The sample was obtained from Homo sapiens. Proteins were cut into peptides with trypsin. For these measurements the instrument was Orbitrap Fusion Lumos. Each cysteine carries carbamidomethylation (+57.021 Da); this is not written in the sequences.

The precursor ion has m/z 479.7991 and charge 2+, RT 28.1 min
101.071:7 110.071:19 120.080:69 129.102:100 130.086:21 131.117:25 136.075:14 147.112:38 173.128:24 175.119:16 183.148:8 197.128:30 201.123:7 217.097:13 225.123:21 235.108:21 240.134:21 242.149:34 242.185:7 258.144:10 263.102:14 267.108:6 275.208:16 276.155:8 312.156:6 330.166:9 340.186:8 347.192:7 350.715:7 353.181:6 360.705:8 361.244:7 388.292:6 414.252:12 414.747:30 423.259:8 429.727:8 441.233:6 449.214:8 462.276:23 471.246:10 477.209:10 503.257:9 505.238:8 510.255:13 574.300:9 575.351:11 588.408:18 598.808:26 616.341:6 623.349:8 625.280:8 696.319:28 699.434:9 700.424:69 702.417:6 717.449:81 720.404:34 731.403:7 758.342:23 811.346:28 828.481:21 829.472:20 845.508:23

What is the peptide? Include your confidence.
LQESLLKK [confident]

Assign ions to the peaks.
147.112 -> y1 | 275.208 -> y2 | 388.292 -> y3 | 588.408 -> y5 | 717.449 -> y6 | 845.508 -> y7 | 423.259 -> y7++ | 242.149 -> b2 | 129.102 -> y1-H2O | 130.086 -> y1-NH3 | 699.434 -> y6-H2O | 700.424 -> y6-NH3 | 350.715 -> y6-NH3++ | 828.481 -> y7-NH3 | 414.252 -> y7-H2O++ | 414.747 -> y7-NH3++ | 225.123 -> b2-NH3 | 353.181 -> b3-H2O | 312.156 -> int. ESL-H2O | 330.166 -> int. ESL | 101.071 -> imm Q
Looks chimeric with: FDADYAEK, charge 2, m/z 479.71; its peaks: 263.102 -> b2 | 276.155 -> y2 | 347.192 -> y3 | 510.255 -> y4 | 625.280 -> y5 | 696.319 -> y6 | 811.346 -> y7